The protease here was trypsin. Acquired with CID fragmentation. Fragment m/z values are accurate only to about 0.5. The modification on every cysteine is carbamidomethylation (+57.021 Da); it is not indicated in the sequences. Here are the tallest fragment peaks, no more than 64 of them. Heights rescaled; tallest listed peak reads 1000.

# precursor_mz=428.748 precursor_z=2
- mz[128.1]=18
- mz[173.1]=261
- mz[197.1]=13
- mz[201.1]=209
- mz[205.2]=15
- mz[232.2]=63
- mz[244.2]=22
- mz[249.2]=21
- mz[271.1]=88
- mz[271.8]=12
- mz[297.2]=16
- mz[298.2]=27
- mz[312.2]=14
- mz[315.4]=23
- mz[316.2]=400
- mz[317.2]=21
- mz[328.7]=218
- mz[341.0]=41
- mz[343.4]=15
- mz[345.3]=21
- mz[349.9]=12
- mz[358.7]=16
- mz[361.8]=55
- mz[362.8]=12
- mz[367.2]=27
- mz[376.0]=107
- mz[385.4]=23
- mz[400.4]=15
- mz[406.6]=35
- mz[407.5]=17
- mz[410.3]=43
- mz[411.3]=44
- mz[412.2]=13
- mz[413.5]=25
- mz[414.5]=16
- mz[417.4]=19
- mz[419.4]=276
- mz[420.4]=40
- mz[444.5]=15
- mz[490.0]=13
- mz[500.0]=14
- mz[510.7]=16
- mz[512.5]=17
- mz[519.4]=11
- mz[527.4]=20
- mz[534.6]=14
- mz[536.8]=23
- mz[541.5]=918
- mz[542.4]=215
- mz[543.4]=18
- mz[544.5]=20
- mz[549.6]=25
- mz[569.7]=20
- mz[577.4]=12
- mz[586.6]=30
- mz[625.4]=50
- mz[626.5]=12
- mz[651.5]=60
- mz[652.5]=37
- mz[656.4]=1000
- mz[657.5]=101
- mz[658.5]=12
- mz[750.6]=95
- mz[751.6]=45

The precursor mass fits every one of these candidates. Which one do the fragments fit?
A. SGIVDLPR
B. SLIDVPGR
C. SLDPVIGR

C, namely SLDPVIGR. b and y ion matches: 3 for A, 8 for B and 13 for C.

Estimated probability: 99%
Peaks accounted for: 173.1 is a2, 201.1 is b2, 232.2 is y2, 271.1 is y5++, 298.2 is b3-H2O, 316.2 is b3, 328.7 is y6++, 345.3 is y3, 541.5 is y5, 542.4 is y5 M+1, 625.4 is b6, 626.5 is b6 M+1, 656.4 is y6, 657.5 is y6 M+1